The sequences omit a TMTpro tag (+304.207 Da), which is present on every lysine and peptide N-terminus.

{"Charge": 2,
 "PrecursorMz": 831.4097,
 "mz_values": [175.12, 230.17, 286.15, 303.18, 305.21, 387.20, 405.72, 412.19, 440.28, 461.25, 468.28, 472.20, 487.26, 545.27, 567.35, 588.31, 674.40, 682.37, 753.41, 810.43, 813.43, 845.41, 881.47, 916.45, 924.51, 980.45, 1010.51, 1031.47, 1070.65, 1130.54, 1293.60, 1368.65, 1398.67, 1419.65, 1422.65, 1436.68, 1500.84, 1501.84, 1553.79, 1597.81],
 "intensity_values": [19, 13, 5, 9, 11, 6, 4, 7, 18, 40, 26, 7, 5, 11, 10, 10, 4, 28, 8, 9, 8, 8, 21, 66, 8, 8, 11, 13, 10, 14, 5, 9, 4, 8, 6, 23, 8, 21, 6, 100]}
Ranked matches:
#1 YVDAGAETM(ox)TQR [confident, 99%]
PTMs: oxidation on M9; Calculated monoisotopic mass: 1660.8051 Da; Mass error: -0.2 ppm; Cleavages seen: 9 of 11; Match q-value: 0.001; Protein: Adenylate kinase isoenzyme 1 (Ak1, Q9R0Y5); Precursor neutral mass: 1660.805 Da; Order not fixed by the main ion series: T8-T10
Assigned peaks: 175.12 -> y1; 286.15 -> y2-NH3; 303.18 -> y2; 305.21 -> whole tag; 387.20 -> y3-NH3; 440.28 -> a1; 468.28 -> b1; 487.26 -> y4-CH4SO; 567.35 -> b2; 588.31 -> y5-CH4SO; 682.37 -> b3; 753.41 -> b4; 810.43 -> b5; 845.41 -> y8-CH4SO; 881.47 -> b6; 916.45 -> y9-CH4SO; 980.45 -> y9; 1010.51 -> b7; 1031.47 -> y10-CH4SO; 1130.54 -> y11-CH4SO

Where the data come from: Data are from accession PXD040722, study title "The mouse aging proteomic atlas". The biological material was derived from Mus musculus. Sample conditions: strain: C57BL/6J; genotype: wild type; mixed in run: ages 6, 15, 24 and 30 months. Protease for the digest: trypsin. The peptides were measured on Orbitrap Fusion Lumos.